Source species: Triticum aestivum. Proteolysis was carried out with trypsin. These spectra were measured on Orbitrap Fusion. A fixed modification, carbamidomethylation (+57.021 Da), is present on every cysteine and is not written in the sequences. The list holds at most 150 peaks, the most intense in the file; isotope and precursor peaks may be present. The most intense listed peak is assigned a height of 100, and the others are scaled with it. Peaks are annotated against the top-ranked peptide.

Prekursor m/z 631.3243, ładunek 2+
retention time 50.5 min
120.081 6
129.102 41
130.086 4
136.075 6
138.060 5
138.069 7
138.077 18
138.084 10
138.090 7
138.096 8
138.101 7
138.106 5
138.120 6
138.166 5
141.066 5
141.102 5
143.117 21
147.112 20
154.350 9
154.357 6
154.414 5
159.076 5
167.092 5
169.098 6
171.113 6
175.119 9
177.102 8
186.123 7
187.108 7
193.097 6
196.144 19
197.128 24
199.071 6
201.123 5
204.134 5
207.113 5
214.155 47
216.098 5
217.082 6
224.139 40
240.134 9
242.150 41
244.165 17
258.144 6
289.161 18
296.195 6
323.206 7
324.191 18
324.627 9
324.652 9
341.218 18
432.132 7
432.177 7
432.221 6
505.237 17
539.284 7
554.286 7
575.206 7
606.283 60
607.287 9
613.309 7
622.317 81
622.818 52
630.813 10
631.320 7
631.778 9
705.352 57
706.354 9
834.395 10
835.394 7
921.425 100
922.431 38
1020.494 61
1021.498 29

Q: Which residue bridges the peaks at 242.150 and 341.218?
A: Between the peaks lies a gap of 99.068, matching valine (V), for which the residue mass is 99.068.

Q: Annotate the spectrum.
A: 169.098 -> int VS-H2O, 175.119 -> y(1)+, 187.108 -> int VS, 199.071 -> int SE-H2O, 201.123 -> int VT, 214.155 -> a(2)+, 217.082 -> int SE, 224.139 -> b(2)-H2O+, 242.150 -> b(2)+, 289.161 -> y(2)+, 323.206 -> b(3)-H2O+, 324.191 -> b(3)-NH3+, 341.218 -> b(3)+, 505.237 -> y(4)+, 539.284 -> b(5)-H2O+, 606.283 -> y(5)+, 607.287 -> y(5)+ M+1, 622.317 -> p-H2O++, 622.818 -> p-H2O++ M+1, 631.320 -> p++, 705.352 -> y(6)+, 706.354 -> y(6)+ M+1, 834.395 -> y(7)+, 835.394 -> y(7)+ M+1, 921.425 -> y(8)+, 922.431 -> y(8)+ M+1, 1020.494 -> y(9)+, 1021.498 -> y(9)+ M+1

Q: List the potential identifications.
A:
#1 QLVSEVTSENR (secure)

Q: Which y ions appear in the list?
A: y1, y2, y4, y5, y6, y7, y8 and y9.

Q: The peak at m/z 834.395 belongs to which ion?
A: m/z 834.395 is due to y(7)+, that is, the last 7 residues (EVTSENR), charge 1+.

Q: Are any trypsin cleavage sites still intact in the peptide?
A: Missed sites: 0.

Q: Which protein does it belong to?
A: K Homology domain-containing protein (CFC21_092533, A0A9R1LIS4), residues 302 to 312; number of other genes with the same peptide: 2.